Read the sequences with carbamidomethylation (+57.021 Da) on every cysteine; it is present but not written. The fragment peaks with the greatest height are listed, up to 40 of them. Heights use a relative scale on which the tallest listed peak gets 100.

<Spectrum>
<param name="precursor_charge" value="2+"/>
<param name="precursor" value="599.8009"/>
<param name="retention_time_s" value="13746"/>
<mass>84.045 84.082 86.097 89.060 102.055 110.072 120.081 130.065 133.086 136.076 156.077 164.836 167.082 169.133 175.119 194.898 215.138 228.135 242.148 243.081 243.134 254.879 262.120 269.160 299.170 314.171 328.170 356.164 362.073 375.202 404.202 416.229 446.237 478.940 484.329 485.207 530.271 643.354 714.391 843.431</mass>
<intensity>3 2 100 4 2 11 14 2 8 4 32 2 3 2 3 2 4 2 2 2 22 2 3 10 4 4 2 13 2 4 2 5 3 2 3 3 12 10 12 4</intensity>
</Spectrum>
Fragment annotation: 156.077 = y1, 269.160 = y2, 416.229 = y3, 530.271 = y4, 643.354 = y5, 714.391 = y6, 843.431 = y7, 243.081 = b2, 356.164 = b3, 485.207 = b4, 84.045 = a1, 328.170 = a3, 215.138 = int. LE-CO, 228.135 = int. LN, 243.134 = int. LE, 262.120 = int. NF, 299.170 = int. ALN, 314.171 = int. LEA, 375.202 = int. LNF, 446.237 = int. ALNF, 86.097 = immonium L/I, 102.055 = immonium E, 110.072 = immonium H, 120.081 = immonium F
Best candidate: (-17.03)-QMLEALNFLH
Certainty: 0.99
Not ruled out: none in contention
Modified residues: cyclisation to pyroglutamate on the N-terminus
Formula: C55H83N13O15S
Matched intensity: 86%
Bond coverage: 8 of 9
Species: Homo sapiens
Observed mass: 1197.587 Da
Order taken from the database: Q1-M2

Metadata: Organism of origin: Homo sapiens. Experimental condition: material: peripheral blood mononuclear cell nuclear extract; treatment: none (nuclear proteome); extract: nuclear extract, FASP digest; method: label-free, SAX fractionation; fraction: SAX pH 3. Fragment ions were generated by HCD.